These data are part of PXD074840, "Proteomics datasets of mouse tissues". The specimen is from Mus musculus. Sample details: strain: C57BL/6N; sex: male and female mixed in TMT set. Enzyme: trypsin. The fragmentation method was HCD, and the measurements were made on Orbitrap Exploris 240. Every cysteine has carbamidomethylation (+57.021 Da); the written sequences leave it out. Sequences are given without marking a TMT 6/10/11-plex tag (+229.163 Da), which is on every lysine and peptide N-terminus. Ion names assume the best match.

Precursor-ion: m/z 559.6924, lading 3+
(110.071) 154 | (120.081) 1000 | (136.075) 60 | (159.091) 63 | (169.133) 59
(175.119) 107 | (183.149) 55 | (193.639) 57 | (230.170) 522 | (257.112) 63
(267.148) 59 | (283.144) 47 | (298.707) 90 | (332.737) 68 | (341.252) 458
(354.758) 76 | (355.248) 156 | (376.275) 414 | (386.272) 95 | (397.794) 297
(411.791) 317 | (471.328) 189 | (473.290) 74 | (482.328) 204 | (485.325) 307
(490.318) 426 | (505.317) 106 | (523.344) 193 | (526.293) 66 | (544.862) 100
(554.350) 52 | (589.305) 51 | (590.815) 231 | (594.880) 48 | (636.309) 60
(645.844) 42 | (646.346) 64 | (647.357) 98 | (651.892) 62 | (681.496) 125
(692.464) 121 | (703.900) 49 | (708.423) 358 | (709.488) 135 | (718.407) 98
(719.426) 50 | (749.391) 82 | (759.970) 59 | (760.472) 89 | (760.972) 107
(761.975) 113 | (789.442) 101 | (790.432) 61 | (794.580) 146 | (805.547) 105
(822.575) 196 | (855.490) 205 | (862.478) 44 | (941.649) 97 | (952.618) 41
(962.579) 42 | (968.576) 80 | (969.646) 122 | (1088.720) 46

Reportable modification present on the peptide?
No, none.

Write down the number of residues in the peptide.
The peptide has 10 residues.

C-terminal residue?
K, lysine.

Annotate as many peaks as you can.
mz,ion
376.275,y1 +K
490.318,y2 +N
708.423,y4 +FA
855.490,y5 +F
968.576,y6 +L
386.272,b1 +R
193.639,b1 2+
298.707,b3 2+ +IP
709.488,b4 +I
355.248,b4 2+
822.575,b5 +L
411.791,b5 2+
969.646,b6 +F
485.325,b6 2+
473.290,y2-NH3
482.328,b2-NH3
692.464,b4-NH3
805.547,b5-NH3
952.618,b6-NH3
681.496,a4
794.580,a5
941.649,a6
120.081,imm F
230.170,whole tag

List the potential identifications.
1. RIPILFFANK	almost certain

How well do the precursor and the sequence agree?
Theory gives m/z 559.6921; the error is then +0.6 ppm.

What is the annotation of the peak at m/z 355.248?
m/z 355.248 is assigned as b4 2+, that is, the first 4 residues (RIPI), charge 2+.

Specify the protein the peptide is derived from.
ADP-ribosylation factor-like protein 6 (Arl6, O88848), residues 122 to 131.